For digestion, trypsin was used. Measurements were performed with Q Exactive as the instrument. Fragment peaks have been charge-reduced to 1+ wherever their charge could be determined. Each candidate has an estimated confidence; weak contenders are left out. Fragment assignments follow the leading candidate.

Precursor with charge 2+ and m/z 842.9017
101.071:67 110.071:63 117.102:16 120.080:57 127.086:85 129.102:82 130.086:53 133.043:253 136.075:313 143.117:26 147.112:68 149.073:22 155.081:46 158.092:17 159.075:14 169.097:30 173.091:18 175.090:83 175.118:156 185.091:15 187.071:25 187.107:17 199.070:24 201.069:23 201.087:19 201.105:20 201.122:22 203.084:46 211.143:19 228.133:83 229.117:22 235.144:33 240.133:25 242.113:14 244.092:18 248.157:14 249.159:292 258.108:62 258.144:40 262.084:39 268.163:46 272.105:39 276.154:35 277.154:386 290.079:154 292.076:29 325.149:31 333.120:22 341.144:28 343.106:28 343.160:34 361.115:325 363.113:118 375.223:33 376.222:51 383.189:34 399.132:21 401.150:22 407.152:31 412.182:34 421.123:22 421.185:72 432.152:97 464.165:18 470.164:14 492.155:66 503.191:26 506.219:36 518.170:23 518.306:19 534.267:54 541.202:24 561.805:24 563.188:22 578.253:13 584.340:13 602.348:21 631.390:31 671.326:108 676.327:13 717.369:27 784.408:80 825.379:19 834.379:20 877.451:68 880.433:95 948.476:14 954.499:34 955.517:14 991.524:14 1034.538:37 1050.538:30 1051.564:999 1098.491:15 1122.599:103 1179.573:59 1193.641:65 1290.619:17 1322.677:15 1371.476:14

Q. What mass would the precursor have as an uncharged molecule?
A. (m/z − 1.00728) × 2 = 1683.789 Da.

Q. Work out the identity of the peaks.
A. 175.12: y1 +R | 421.19: y3 +MD | 534.27: y4 +L | 671.33: y5 +H | 784.41: y6 +I | 1051.56: y9 +PGI | 1122.60: y10 +A | 561.81: y10²⁺ | 1193.64: y11 +A | 1322.68: y12 +E | 203.08: b2 +AM | 363.11: b3 +C(cam) | 492.16: b4 +E | 563.19: b5 +A | 158.09: y1-NH3 | 1034.54: y9-NH3 | 175.09: a2 | 834.38: precursor-NH3²⁺ | 240.13: int(AAP) | 268.16: int(PGI) | 343.11: int(C(cam)EA-H2O) | 361.12: int(C(cam)EA) | 432.15: int(C(cam)EAA) | 518.31: int(PGIIH) | 631.39: int(PGIIHL) | 110.07: immonium H | 133.04: immonium C(cam)

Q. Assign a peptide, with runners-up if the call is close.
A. AMC(cam)EAAPGIIHLMDR [high, 99%]

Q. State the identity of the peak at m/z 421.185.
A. You are looking at y3 at m/z 421.185, which corresponds to the last 3 residues (MDR), charge 1+.